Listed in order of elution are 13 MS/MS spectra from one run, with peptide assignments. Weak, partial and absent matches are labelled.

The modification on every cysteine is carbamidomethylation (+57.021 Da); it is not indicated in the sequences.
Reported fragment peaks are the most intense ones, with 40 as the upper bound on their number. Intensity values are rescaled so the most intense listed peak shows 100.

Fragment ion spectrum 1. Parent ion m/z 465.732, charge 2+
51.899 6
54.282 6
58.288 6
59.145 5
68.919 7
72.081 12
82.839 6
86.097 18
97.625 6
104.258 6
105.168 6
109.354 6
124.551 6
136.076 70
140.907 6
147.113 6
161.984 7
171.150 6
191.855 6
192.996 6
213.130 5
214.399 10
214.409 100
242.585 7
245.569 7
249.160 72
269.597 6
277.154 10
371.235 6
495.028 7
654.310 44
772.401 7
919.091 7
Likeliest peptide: YLSEAGYK
Certainty: 80%
Peak assignments:
147.113,y(1)
654.310,y(6)
277.154,b(2)
249.160,a(2)
86.097,imm L/I
136.076,imm Y

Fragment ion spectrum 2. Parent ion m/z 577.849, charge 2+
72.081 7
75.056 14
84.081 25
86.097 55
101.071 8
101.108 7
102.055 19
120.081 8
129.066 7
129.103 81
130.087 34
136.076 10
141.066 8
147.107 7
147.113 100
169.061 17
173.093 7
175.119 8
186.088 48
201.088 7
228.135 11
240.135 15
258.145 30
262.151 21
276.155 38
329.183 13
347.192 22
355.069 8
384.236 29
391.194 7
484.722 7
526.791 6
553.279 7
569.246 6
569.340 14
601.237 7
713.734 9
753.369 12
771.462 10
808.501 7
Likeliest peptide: LNRPLTLAEK
Certainty: 99%
Backbone bonds with an ion: 5 of 9 | Protein match: Aconitate hydratase, mitochondrial (CNAG_01137, J9VL89) | Residues: 64-73
Peak assignments:
147.113,y(1)
276.155,y(2)
347.192,y(3)
771.462,y(7)
228.135,b(2)
384.236,b(3)
808.501,b(7)
129.103,y(1)-H2O
130.087,y(1)-NH3
258.145,y(2)-H2O
329.183,y(3)-H2O
569.340,precursor-NH3++
173.093,int. AE-CO
201.088,int. AE
84.081,imm K-NH3
86.097,imm L/I
101.108,imm K
102.055,imm E

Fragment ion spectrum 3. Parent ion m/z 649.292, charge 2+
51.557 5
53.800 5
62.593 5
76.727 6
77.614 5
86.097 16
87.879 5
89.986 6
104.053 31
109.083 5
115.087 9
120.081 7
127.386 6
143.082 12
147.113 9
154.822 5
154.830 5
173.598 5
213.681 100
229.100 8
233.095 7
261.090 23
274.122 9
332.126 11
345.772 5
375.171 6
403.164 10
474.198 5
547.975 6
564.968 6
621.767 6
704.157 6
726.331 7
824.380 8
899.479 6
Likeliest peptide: AAMEASDMSGTVK
Certainty: 90%
Backbone bonds with an ion: 5 of 12 | Protein match: Peptidase M20 domain-containing protein 2 (CNAG_02226, J9VSK0) | Residues: 146-158
Peak assignments:
147.113,y(1)
824.380,y(8)
143.082,b(2)
274.122,b(3)
403.164,b(4)
474.198,b(5)
115.087,a(2)
375.171,a(4)
332.126,int. AME
104.053,imm M

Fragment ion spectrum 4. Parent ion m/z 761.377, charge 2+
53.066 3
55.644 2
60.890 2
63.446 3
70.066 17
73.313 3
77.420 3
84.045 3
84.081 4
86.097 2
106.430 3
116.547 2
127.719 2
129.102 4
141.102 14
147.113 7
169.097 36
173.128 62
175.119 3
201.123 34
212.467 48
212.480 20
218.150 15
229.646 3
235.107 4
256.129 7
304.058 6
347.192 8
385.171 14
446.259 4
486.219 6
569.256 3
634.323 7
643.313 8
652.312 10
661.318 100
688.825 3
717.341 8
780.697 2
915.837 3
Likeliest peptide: TVPASETTTGMVEAK
Certainty: 90%
Backbone bonds with an ion: 6 of 14 | Protein match: Pheromone-processing carboxypeptidase KEX1 (CNAG_02494, J9VRT9) | Residues: 145-159
Peak assignments:
147.113,y(1)
218.150,y(2)
347.192,y(3)
446.259,y(4)
634.323,y(6)
661.318,y(13)++
201.123,b(2)
129.102,y(1)-H2O
652.312,y(13)-H2O++
173.128,a(2)
141.102,int. PA-CO
169.097,int. PA
256.129,int. PAS
385.171,int. PASE
486.219,int. PASET
70.066,imm P
84.045,imm E-H2O
84.081,imm K-NH3

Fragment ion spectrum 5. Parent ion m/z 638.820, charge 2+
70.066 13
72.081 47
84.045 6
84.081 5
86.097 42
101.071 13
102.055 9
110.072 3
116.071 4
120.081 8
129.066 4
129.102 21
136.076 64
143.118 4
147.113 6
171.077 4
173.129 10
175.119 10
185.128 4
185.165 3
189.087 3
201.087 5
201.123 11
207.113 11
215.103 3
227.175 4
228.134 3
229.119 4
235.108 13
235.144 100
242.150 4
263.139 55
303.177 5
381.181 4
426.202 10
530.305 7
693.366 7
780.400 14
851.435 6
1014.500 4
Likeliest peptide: YVYASYNIQR
Certainty: 99%
Backbone bonds with an ion: 7 of 9 | Protein match: ATP phosphoribosyltransferase (CNAG_01021, J9VNW4) | Residues: 283-292
Peak assignments:
175.119,y(1)
303.177,y(2)
530.305,y(4)
693.366,y(5)
780.400,y(6)
851.435,y(7)
1014.500,y(8)
263.139,b(2)
426.202,b(3)
235.144,a(2)
207.113,int. YA-CO
228.134,int. NI
235.108,int. YA
242.150,int. IQ
72.081,imm V
84.045,imm Q-NH3
86.097,imm L/I
101.071,imm Q
136.076,imm Y

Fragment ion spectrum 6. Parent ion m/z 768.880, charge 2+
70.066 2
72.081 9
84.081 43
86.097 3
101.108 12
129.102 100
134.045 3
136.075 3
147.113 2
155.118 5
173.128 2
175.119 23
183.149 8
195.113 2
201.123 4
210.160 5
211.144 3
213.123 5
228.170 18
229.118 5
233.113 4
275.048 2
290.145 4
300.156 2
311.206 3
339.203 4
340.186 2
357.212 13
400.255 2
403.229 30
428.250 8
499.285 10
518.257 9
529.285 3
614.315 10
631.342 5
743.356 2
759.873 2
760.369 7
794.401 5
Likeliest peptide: KVEAADEYIDLDR
Certainty: 99%
Backbone bonds with an ion: 11 of 12 | Protein match: Chlorophyll synthesis pathway protein BchC (CNAG_01558, J9VU15) | Residues: 206-218
Peak assignments:
175.119,y(1)
290.145,y(2)
403.229,y(3)
518.257,y(4)
631.342,y(5)
794.401,y(6)
228.170,b(2)
357.212,b(3)
428.250,b(4)
499.285,b(5)
614.315,b(6)
743.356,b(7)
210.160,b(2)-H2O
211.144,b(2)-NH3
339.203,b(3)-H2O
340.186,b(3)-NH3
101.108,a(1)
400.255,a(4)
759.873,precursor-H2O++
760.369,precursor-NH3++
201.123,int. VE-CO
229.118,int. VE
300.156,int. VEA
72.081,imm V
84.081,imm K-NH3
86.097,imm L/I
136.075,imm Y

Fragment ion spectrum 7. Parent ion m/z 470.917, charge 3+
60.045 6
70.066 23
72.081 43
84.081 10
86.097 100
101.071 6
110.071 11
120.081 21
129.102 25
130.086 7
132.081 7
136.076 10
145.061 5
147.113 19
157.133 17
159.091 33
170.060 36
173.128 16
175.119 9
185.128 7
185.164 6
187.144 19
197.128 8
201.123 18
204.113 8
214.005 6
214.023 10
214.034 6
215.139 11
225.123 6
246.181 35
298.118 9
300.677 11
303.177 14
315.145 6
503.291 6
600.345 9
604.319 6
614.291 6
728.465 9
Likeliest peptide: WQSLVEAHVDVK
Certainty: 90%
Backbone bonds with an ion: 3 of 11 | Protein match: Small ribosomal subunit protein eS1 (RPS1, J9VLP5) | Residues: 117-128
Peak assignments:
147.113,y(1)
246.181,y(2)
315.145,b(2)
129.102,y(1)-H2O
130.086,y(1)-NH3
604.319,y(11)-NH3++
298.118,b(2)-NH3
173.128,int. SL-CO
201.123,int. SL
60.045,imm S
72.081,imm V
84.081,imm K-NH3
86.097,imm L/I
101.071,imm Q
110.071,imm H
159.091,imm W

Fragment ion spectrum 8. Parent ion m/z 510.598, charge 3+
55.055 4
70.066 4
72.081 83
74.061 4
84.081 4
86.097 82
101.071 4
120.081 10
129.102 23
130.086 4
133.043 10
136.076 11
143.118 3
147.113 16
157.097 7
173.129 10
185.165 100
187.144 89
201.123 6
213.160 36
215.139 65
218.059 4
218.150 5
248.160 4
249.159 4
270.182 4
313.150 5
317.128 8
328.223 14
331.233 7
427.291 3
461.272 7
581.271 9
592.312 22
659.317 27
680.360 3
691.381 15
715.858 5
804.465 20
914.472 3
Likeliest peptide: VLGVCSPHSFDLAK
Certainty: 99%
Backbone bonds with an ion: 9 of 13 | Protein match: Enoyl reductase (CNAG_04652, J9W0J1) | Residues: 185-198
Peak assignments:
147.113,y(1)
74.061,y(1)++
218.150,y(2)
331.233,y(3)
680.360,y(6)
914.472,y(8)
581.271,y(10)++
659.317,y(12)++
715.858,y(13)++
213.160,b(2)
270.182,b(3)
129.102,y(1)-H2O
130.086,y(1)-NH3
201.123,y(2)-NH3
185.165,a(2)
157.097,int. GV
317.128,int. GVC
70.066,imm P
72.081,imm V
84.081,imm K-NH3
86.097,imm L/I
120.081,imm F
133.043,imm C(cam)
Further peaks fit a co-eluting peptide: TLLVMGGVTK/2 at m/z 509.80, with b(2) 215.139, y(2) 248.160, b(3) 328.223, b(4) 427.291, y(5) 461.272, y(6) 592.312, y(7) 691.381, y(8) 804.465

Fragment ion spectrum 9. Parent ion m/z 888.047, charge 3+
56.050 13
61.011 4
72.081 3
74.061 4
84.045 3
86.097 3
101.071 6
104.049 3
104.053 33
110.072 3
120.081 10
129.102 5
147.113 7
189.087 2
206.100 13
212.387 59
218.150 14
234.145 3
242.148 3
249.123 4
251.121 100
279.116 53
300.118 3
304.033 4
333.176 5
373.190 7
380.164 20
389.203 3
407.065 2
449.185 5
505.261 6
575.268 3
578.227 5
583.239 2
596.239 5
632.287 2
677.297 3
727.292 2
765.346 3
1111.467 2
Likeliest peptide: MFTSEVQFGHAGSMANSDMETADAK
Certainty: 90%
Backbone bonds with an ion: 8 of 24 | Protein match: ATP-citrate synthase (CNAG_04640, J9W0K1) | Residues: 793-817
Peak assignments:
147.113,y(1)
74.061,y(1)++
218.150,y(2)
333.176,y(3)
505.261,y(5)
765.346,y(7)
279.116,b(2)
380.164,b(3)
596.239,b(5)
129.102,y(1)-H2O
449.185,b(4)-H2O
578.227,b(5)-H2O
677.297,b(6)-H2O
251.121,a(2)
189.087,int. TS
249.123,int. FT
72.081,imm V
84.045,imm E-H2O
101.071,imm Q
104.053,imm M
110.072,imm H
120.081,imm F

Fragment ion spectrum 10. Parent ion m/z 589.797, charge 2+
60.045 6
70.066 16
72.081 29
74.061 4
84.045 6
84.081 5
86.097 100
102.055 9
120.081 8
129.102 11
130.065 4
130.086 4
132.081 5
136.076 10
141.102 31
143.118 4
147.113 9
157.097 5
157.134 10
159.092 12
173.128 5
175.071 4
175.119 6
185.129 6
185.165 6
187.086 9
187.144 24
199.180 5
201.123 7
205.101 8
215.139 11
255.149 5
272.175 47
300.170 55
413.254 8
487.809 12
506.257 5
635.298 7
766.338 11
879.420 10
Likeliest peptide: IWLMEETTR
Certainty: 99%
Backbone bonds with an ion: 5 of 8 | Protein match: Argininosuccinate lyase (CNAG_02825, J9VHI3) | Residues: 128-136
Peak assignments:
175.119,y(1)
506.257,y(4)
635.298,y(5)
766.338,y(6)
879.420,y(7)
300.170,b(2)
413.254,b(3)
272.175,a(2)
74.061,imm T
84.045,imm E-H2O
86.097,imm L/I
102.055,imm E
159.092,imm W

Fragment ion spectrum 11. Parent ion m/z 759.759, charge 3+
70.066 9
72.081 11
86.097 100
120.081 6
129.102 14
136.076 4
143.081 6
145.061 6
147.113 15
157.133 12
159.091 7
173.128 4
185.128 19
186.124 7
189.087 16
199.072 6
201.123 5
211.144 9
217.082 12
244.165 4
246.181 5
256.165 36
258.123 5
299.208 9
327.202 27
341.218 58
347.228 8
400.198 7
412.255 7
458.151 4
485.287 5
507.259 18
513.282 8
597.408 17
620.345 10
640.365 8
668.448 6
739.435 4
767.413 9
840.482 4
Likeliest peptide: AAIAWEAGKPLSIETVEVAPPK
Certainty: 90%
Backbone bonds with an ion: 11 of 21 | Protein match: S-(hydroxymethyl)glutathione dehydrogenase (CNAG_06168, J9W2Q3) | Residues: 12-33
Peak assignments:
147.113,y(1)
244.165,y(2)
341.218,y(3)
412.255,y(4)
640.365,y(6)
739.435,y(7)
840.482,y(8)
143.081,b(2)
256.165,b(3)
327.202,b(4)
513.282,b(5)
129.102,y(1)-H2O
299.208,a(4)
485.287,a(5)
157.133,int. AI-CO
173.128,int. LS-CO
185.128,int. AI
186.124,int. GK
201.123,int. LS
211.144,int. PL
258.123,int. AW
70.066,imm P
72.081,imm V
86.097,imm L/I
159.091,imm W

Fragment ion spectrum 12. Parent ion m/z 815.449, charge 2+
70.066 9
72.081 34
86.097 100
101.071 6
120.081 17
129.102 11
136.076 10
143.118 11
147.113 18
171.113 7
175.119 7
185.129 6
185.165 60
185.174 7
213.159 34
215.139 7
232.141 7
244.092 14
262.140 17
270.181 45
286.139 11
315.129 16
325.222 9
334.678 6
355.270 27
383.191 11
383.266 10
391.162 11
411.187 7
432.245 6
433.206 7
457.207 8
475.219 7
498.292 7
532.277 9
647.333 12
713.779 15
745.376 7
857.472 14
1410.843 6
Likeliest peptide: VIGIDFQPISQAVDK
Certainty: 99%
Backbone bonds with an ion: 9 of 14 | Protein match: ATP-dependent DNA helicase II subunit 2 (CNAG_03637, J9VN62) | Residues: 174-188
Peak assignments:
147.113,y(1)
262.140,y(2)
432.245,y(4)
647.333,y(6)
857.472,y(8)
213.159,b(2)
270.181,b(3)
383.266,b(4)
498.292,b(5)
129.102,y(1)-H2O
185.165,a(2)
355.270,a(4)
143.118,int. IG-CO
171.113,int. IG
286.139,int. GID
391.162,int. DFQ
433.206,int. GIDF
70.066,imm P
72.081,imm V
86.097,imm L/I
101.071,imm Q
120.081,imm F

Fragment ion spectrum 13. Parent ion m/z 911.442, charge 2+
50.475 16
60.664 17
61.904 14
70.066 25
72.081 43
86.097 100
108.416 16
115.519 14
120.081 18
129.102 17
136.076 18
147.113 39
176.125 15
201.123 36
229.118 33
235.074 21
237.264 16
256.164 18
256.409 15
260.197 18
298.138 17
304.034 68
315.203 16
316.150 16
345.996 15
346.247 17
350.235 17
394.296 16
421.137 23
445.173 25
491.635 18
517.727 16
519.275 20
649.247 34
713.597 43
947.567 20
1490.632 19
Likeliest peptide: DISM(ox)GEILEGLEDGSLK
Certainty: 90%
Backbone bonds with an ion: 6 of 16 | Protein match: Branched-chain-amino-acid transaminase (CNAG_05664, J9W4B8) | Residues: 312-328
Peak assignments:
147.113,y(1)
260.197,y(2)
519.275,y(5)
229.118,b(2)
316.150,b(3)
649.247,b(6)
129.102,y(1)-H2O
298.138,b(3)-H2O
445.173,b(4)-H2O
201.123,a(2)
421.137,int. SM(ox)GE
86.097,imm L/I

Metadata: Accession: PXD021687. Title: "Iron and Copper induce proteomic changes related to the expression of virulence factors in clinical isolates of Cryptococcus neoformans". Taxon: Cryptococcus neoformans VNI. Experimental condition: strain: clinical isolate 2807 (VNI); material: cytoplasmic protein extract of yeast cells; medium: minimal medium. Peptides were generated by digestion with trypsin. Which instrument? Q Exactive HF.